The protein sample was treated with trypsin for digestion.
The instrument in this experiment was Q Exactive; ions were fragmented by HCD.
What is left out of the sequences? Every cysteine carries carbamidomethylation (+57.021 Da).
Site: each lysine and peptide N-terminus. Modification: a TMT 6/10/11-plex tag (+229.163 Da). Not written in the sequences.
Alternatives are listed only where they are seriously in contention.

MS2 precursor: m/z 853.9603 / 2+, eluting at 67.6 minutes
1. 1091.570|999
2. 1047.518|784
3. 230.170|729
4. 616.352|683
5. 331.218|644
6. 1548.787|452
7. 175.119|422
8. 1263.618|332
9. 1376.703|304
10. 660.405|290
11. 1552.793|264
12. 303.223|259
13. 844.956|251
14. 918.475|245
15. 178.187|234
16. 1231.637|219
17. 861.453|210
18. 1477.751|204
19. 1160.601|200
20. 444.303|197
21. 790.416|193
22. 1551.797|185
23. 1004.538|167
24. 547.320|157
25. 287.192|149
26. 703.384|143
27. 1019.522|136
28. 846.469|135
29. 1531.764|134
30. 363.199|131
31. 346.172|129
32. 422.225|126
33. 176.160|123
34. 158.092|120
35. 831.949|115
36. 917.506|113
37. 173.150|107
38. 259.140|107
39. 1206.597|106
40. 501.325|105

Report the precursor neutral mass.
1705.906 Da, obtained as 2 × (m/z − 1.00728).

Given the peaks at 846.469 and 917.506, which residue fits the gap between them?
The gap equals 71.037 and corresponds to alanine (A), which has a residue mass of 71.037.

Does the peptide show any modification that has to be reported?
None.

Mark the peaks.
- y(11), 1091.57
- b(9), 1047.52
- whole tag, 230.17
- b(4), 616.35
- b(1), 331.22
- y(1), 175.12
- y(13), 1263.62
- y(14), 1376.70
- y(6), 660.41
- a(1), 303.22
- p-H2O++, 844.96
- b(8), 918.48
- b(11), 1231.64
- b(7), 861.45
- b(10), 1160.60
- b(2), 444.30
- b(6), 790.42
- y(10), 1004.54
- y(5), 547.32
- b(5), 703.38
- a(9), 1019.52
- y(8), 846.47
- y(3), 363.20
- y(3)-NH3, 346.17
- y(1)-NH3, 158.09
- y(9), 917.51
- y(2)-NH3, 259.14
- y(12), 1206.60
- b(3), 501.33

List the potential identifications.
TLGDSSAGEIALSTR
Probability correct: 99%

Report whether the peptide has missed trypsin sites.
No, none.